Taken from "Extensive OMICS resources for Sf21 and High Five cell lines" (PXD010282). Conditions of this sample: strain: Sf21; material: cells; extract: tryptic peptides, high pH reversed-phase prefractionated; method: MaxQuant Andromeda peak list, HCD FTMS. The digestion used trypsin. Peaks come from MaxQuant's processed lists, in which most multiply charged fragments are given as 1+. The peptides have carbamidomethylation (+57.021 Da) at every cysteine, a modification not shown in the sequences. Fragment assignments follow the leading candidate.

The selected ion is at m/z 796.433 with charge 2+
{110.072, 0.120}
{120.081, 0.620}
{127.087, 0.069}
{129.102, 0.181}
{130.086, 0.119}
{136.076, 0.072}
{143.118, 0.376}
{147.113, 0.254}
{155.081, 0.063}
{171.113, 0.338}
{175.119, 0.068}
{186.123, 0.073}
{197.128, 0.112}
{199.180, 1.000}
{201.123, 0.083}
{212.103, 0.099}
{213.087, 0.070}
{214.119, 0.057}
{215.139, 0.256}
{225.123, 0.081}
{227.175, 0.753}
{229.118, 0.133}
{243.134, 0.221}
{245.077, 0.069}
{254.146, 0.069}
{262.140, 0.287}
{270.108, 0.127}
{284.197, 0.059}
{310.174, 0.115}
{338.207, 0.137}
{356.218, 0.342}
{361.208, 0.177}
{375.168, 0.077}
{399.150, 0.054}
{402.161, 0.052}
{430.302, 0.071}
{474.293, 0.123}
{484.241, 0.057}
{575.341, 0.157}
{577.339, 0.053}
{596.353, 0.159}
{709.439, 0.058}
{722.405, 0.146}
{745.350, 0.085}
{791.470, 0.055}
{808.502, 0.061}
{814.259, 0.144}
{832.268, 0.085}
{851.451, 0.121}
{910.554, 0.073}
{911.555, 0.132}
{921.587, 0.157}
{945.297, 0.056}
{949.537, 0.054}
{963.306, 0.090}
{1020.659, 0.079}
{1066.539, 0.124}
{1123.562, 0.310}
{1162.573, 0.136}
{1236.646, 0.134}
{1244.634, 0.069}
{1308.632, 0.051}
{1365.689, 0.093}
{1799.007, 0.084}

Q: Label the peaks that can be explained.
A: [(120.081, "Imm-F"), (129.102, "y1-H2O"), (130.086, "y1-NH3"), (143.118, "internal LG-CO"), (147.113, "y1"), (171.113, "internal LG"), (197.128, "internal TL-H2O"), (199.180, "a2"), (215.139, "internal TL"), (225.123, "internal LE-H2O"), (227.175, "b2"), (243.134, "internal LE"), (262.140, "y2"), (338.207, "b3-H2O"), (356.218, "b3"), (361.208, "y3"), (402.161, "internal GSQE"), (474.293, "y4"), (575.341, "y5"), (722.405, "y6"), (851.451, "y7"), (1066.539, "y9"), (1123.562, "y10"), (1236.646, "y11"), (1365.689, "y12")]

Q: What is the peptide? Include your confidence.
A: LLELGSQEFTLVDK [near certain, 99%]